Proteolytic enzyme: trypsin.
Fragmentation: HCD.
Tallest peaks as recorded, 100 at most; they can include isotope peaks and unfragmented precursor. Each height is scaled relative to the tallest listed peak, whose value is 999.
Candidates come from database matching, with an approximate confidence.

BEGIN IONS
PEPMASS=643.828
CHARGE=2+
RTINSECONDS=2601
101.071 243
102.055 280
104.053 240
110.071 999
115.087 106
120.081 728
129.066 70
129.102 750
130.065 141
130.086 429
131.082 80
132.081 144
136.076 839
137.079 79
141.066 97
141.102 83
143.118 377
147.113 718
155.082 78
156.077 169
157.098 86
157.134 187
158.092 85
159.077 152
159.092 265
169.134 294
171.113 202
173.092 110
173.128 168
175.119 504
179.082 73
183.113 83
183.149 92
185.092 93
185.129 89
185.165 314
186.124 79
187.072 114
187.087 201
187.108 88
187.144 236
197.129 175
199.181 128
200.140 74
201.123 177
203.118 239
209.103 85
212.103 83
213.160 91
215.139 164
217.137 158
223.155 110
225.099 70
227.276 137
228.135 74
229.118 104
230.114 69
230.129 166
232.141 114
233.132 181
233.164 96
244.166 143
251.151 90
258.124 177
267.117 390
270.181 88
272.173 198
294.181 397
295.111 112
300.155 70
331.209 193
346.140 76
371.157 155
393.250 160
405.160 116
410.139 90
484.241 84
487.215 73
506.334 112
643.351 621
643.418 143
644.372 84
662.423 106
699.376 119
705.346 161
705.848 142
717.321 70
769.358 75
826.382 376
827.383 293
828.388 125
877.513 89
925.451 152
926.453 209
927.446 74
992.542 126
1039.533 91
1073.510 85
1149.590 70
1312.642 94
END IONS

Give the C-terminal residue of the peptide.
Lysine [K].

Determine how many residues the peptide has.
The peptide is 11 residues long.

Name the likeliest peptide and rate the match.
- M(ox)FDNTGVIVFK, 99%

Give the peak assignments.
147.113 y1, 294.181 y2, 393.250 y3, 506.334 y4, 662.423 y6, 877.513 y8, 992.542 y9, 295.111 b2, 410.139 b3, 129.102 y1-H2O, 130.086 y1-NH3, 346.140 b3-CH4SO, 717.321 b7-CH4SO, 267.117 a2, 270.181 GVI internal, 104.053 Imm-M, 120.081 Imm-F

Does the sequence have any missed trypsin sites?
Missed sites: 0.

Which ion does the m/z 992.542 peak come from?
The ion at m/z 992.542 is y9, corresponding to the last 9 residues (DNTGVIVFK), charge 1+.

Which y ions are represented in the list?
y1, y2, y3, y4, y6, y8 and y9.